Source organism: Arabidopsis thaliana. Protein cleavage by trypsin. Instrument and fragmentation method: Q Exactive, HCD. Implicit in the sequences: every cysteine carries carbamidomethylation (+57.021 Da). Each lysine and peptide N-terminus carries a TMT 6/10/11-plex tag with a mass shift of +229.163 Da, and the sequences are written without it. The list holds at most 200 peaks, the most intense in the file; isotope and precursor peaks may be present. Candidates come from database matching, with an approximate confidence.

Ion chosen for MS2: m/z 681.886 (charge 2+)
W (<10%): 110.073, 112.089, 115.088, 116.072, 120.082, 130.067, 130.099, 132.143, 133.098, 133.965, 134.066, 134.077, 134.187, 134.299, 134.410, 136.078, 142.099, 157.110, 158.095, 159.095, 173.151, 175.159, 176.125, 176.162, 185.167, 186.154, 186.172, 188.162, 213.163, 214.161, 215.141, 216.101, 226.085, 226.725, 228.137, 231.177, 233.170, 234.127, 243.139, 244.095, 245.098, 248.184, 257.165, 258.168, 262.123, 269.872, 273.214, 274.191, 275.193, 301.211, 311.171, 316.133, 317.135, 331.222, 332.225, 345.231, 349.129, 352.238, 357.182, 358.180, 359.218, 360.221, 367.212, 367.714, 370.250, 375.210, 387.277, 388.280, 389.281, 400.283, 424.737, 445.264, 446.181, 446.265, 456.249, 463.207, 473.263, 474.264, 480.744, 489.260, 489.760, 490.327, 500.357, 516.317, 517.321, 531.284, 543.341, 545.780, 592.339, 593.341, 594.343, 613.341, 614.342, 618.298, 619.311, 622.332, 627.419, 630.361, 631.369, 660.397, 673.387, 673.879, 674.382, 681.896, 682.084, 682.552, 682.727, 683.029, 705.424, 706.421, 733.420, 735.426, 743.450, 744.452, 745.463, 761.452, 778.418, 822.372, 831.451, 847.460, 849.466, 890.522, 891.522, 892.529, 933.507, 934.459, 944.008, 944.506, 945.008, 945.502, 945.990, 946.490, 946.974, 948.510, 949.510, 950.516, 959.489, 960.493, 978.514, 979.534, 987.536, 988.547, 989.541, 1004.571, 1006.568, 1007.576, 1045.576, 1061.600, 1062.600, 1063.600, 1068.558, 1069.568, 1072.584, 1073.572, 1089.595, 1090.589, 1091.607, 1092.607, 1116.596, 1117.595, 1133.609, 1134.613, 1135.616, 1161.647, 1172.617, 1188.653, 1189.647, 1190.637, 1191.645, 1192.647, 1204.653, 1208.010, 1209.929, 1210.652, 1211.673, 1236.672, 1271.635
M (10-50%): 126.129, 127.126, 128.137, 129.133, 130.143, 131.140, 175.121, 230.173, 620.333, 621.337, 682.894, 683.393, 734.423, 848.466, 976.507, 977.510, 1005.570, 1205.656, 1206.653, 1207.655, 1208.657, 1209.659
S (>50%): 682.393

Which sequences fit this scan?
ENFINELVR
Conf.: confident

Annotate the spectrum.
{"131.14": "reporter", "126.13": "reporter", "127.13": "reporter", "129.13": "reporter", "128.14": "reporter", "130.14": "reporter", "175.12": "y1", "230.17": "intact tag", "620.33": "b3", "976.51": "b6", "733.42": "b4", "359.22": "b1", "847.46": "b5", "387.28": "y3", "473.26": "b2", "331.22": "a1", "592.34": "a3", "158.10": "y1-NH3", "257.17": "y2-NH3", "176.13": "y1 isotope", "120.08": "imm(F)", "388.28": "y3 isotope", "132.14": "reporter isotope", "357.18": "INE internal", "474.26": "b2 isotope", "112.09": "imm(R-NH3)", "1004.57": "y8", "1188.65": "b8", "360.22": "b1 isotope", "231.18": "intact tag isotope", "274.19": "y2", "489.26": "NFIN internal", "743.45": "y6", "1089.60": "b7", "948.51": "a6", "705.42": "a4", "673.39": "precursor-NH3²⁺", "630.36": "y5", "370.25": "y3-NH3", "375.21": "NFI internal", "890.52": "y7", "159.10": "y1-NH3 isotope", "358.18": "INE internal isotope", "332.23": "a1 isotope", "258.17": "y2-NH3 isotope", "516.32": "y4", "959.49": "b6-NH3", "613.34": "y5-NH3", "445.26": "a2", "157.11": "y1-H2O", "987.54": "y8-NH3", "681.90": "precursor²⁺", "275.19": "y2 isotope", "517.32": "y4 isotope", "1061.60": "a7", "389.28": "y3 2nd isotope", "456.25": "NELV internal"}

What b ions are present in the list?
b1, b2, b3, b4, b5, b6, b7 and b8.

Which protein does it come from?
Large ribosomal subunit protein uL30x (RPL7C, P60039), residues 231 to 239; the same sequence is also encoded elsewhere (other genes: 2).

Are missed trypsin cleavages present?
It has none.

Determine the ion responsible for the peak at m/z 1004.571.
Ion: y8. m/z: 1004.571. Corresponds to the last 8 residues (NFINELVR), charge 1+.